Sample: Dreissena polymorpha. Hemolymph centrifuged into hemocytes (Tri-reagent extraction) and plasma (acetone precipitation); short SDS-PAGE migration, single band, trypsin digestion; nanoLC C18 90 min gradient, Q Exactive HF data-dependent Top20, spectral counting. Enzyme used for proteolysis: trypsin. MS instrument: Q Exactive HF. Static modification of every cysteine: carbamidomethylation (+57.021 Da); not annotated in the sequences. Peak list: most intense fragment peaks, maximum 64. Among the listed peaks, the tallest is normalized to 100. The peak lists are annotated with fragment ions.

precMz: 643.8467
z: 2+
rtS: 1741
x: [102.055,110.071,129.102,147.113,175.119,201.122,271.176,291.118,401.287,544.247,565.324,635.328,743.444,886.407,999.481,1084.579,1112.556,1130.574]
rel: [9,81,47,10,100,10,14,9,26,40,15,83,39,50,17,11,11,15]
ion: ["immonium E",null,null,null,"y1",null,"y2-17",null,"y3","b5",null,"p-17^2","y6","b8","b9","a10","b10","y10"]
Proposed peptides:
* RGSQDNVEIIR | 98%
Mods: none; Monoisotopic mass: 1285.6739 Da; Bonds covered: 5 of 10; Source protein: Chitin-binding type-2 domain-containing protein (DPMN_086255, A0A9D4BL03); Species: Dreissena polymorpha; Observed mass: 1285.679 Da; Stretches of unproven order: G2-D5, N6-E8